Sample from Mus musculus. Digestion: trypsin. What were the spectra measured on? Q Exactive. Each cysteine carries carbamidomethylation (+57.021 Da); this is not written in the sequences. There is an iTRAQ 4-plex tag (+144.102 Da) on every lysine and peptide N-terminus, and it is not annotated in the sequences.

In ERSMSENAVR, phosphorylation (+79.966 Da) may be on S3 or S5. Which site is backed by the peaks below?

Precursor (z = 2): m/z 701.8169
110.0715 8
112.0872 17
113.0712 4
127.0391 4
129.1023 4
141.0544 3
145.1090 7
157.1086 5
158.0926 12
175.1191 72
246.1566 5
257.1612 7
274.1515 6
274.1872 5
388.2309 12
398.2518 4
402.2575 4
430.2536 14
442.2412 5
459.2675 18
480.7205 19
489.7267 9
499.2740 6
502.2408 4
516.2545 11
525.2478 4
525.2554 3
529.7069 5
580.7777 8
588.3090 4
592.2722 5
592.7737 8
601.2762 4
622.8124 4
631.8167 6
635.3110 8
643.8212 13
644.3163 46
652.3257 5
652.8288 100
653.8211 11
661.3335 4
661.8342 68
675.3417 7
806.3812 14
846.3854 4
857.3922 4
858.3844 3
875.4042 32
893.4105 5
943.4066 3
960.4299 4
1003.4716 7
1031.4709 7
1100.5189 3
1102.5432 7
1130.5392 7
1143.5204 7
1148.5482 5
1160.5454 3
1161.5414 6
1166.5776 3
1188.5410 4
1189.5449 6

The modification is assigned to S3: ERS(ph)MSENAVR. Localization to S3 is in line with y6 at 675.3417 and y7 at 806.3812; localization to S5 is not.

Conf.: very strong, 99%
Peak assignments: imm. R-NH3 at 112.0872 | tag ion at 145.1090 | y1-H2O at 157.1086 | y1-NH3 at 158.0926 | y1 at 175.1191 | a1 at 246.1566 | y2-NH3 at 257.1612 | b1 at 274.1515 | y2 at 274.1872 | a2 at 402.2575 | b2 at 430.2536 | y4-NH3 at 442.2412 | y4 at 459.2675 | b7-H3PO4(2+) at 480.7205 | b3-H3PO4 at 499.2740 | y9-H3PO4(2+) at 516.2545 | b7(2+) at 529.7069 | y5 at 588.3090 | parent-H3PO4(2+) at 652.8288 | y6 at 675.3417 | y7 at 806.3812 | b6-H3PO4 at 846.3854 | y8-H3PO4 at 875.4042 | b7-H3PO4 at 960.4299 | b8-H3PO4 at 1031.4709 | b9-H3PO4 at 1130.5392